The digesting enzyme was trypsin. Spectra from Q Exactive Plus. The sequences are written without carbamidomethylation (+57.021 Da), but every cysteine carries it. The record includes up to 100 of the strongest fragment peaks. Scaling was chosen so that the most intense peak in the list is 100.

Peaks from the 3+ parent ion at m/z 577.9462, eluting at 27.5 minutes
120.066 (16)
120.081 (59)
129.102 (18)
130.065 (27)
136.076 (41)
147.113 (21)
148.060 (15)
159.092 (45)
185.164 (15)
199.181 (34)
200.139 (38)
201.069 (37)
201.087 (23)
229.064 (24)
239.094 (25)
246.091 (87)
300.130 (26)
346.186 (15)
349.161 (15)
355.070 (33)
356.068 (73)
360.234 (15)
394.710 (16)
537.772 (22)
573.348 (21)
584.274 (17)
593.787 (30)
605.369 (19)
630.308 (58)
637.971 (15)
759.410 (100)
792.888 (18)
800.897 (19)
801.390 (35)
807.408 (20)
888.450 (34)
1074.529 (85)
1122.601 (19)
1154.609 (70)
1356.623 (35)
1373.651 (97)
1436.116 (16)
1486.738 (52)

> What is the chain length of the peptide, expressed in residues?
Residues: 15.

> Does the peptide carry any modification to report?
Nope.

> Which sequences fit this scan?
MNINGQWEGEVNGRK
How sure: 0.99

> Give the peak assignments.
* 147.113 = y1
* 360.234 = y3
* 573.348 = y5
* 759.410 = y7
* 888.450 = y8
* 1074.529 = y9
* 537.772 = y9²⁺
* 630.308 = y11²⁺
* 1373.651 = y12
* 1486.738 = y13
* 800.897 = y14²⁺
* 246.091 = b2
* 129.102 = y1-H2O
* 1356.623 = y12-NH3
* 229.064 = b2-NH3
* 300.130 = internal NGQ
* 159.092 = immonium W

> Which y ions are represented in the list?
y1, y3, y5, y7, y8, y9, y11, y12, y13 and y14.

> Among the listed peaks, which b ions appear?
b2.

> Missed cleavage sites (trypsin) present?
Missed sites: 1, after R14.